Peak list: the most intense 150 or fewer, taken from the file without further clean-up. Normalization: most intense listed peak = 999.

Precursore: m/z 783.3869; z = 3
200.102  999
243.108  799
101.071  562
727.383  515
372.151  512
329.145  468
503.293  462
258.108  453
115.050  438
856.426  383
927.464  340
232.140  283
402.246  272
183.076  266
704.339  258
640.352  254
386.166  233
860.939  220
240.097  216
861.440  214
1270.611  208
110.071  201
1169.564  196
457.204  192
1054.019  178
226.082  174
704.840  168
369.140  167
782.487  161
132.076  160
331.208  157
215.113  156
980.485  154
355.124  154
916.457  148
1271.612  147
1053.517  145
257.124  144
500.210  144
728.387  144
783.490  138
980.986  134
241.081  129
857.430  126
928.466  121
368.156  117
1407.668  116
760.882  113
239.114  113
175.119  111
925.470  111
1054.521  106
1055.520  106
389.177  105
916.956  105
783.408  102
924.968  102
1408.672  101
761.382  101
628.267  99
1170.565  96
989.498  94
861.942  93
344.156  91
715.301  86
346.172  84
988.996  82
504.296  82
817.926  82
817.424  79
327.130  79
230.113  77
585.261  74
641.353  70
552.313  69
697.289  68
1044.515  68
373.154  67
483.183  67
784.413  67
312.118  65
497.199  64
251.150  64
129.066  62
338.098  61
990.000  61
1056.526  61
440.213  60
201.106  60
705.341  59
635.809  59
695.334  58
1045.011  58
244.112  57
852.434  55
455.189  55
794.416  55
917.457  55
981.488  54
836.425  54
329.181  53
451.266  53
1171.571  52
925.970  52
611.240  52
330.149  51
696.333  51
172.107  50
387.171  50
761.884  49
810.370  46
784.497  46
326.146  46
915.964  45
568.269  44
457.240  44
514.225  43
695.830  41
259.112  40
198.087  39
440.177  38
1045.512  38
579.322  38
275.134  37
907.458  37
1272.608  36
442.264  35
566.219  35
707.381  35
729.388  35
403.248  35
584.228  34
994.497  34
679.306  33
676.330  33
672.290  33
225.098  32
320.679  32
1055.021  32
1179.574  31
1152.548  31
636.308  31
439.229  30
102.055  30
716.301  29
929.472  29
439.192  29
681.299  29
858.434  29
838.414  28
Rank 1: [Carbamyl]-AQEQQSLIHTNQAESHTAVGR
Confidence: secure, 99%
Modified residues: carbamylation on the N-terminus | Theoretical neutral mass: 2347.1265 Da | Error: +5.3 ppm | Intensity explained: 84% | Bonds covered: 19 of 20 | Protein: Multimerin-1 (MMRN1, Q13201) | Position in protein: 284-304 | Measured neutral mass: 2347.139 Da | Order not shown by the fragments: N11-Q12
Assignments: y1 at 175.119, y2 at 232.140, y3 at 331.208, y4 at 402.246, y5 at 503.293, y6 at 640.352, y6²⁺ at 320.679, y7 at 727.383, y8 at 856.426, y9 at 927.464, y11 at 1169.564, y12 at 1270.611, y12²⁺ at 635.809, y13 at 1407.668, y13²⁺ at 704.339, y14²⁺ at 760.882, y15²⁺ at 817.424, y16²⁺ at 860.939, y17²⁺ at 924.968, y18²⁺ at 988.996, y19²⁺ at 1053.517, b1 at 115.050, b2 at 243.108, b3 at 372.151, b4 at 500.210, b5 at 628.267, b6 at 715.301, b10 at 1179.574, y8-H2O at 838.414, y13-H2O²⁺ at 695.334, y16-NH3²⁺ at 852.434, y17-H2O²⁺ at 915.964, y17-NH3²⁺ at 916.457, y18-NH3²⁺ at 980.485, y19-H2O²⁺ at 1044.515, b2-H2O at 225.098, b2-NH3 at 226.082, b3-NH3 at 355.124, b4-NH3 at 483.183, b5-NH3 at 611.240, b6-H2O at 697.289, b7-H2O at 810.370, a2 at 215.113, a3 at 344.156, internal QA-CO at 172.107, internal QA at 200.102, internal QE-CO at 230.113, internal HT at 239.114, internal QE-H2O at 240.097, internal IH at 251.150, internal QQ at 257.124, internal QE at 258.108, internal SHT at 326.146, internal QAE at 329.145, internal QSL at 329.181, internal QEQ-H2O at 368.156, internal QEQ at 386.166, internal QSLI at 442.264, internal SLIH at 451.266, internal ESHT at 455.189, internal QQSL at 457.240, internal QEQQ at 514.225, imm. Q at 101.071, imm. E at 102.055, imm. H at 110.071, internal QA+i at 201.106, b2+i at 244.112, internal QE+i at 259.112, internal QAE+i at 330.149, b3+i at 373.154, internal QEQ+i at 387.171, y4+i at 403.248, y5+i at 504.296, y12²⁺+i at 636.308, y6+i at 641.353, y13-H2O²⁺+i at 695.830, y13-H2O²⁺+2i at 696.333, y13²⁺+i at 704.840, y13²⁺+2i at 705.341, b6+i at 716.301, y7+i at 728.387, y7+2i at 729.388, y14²⁺+i at 761.382, y14²⁺+2i at 761.884, y15²⁺+i at 817.926, y8+i at 857.430, y8+2i at 858.434, y16²⁺+i at 861.440, y16²⁺+2i at 861.942, y17-NH3²⁺+i at 916.956, y17-NH3²⁺+2i at 917.457, y17²⁺+i at 925.470, y17²⁺+2i at 925.970, y9+i at 928.466, y9+2i at 929.472, y18-NH3²⁺+i at 980.986, y18-NH3²⁺+2i at 981.488, y18²⁺+i at 989.498, y18²⁺+2i at 990.000, y19-H2O²⁺+i at 1045.011, y19-H2O²⁺+2i at 1045.512, y19²⁺+i at 1054.019, y19²⁺+2i at 1054.521, y19²⁺+3i at 1055.021, y11+i at 1170.565, y11+2i at 1171.571, y12+i at 1271.612, y12+2i at 1272.608, y13+i at 1408.672

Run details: The analysed material came from Homo sapiens. The sample: clinical group: histologically normal; time: adult; material: platelets; extract: basic reversed-phase peptide fractionation; method: basic reversed-phase fractionation, LTQ Orbitrap Velos; fraction: 21. Enzyme used for proteolysis: trypsin. Tandem mass spectra were obtained by HCD.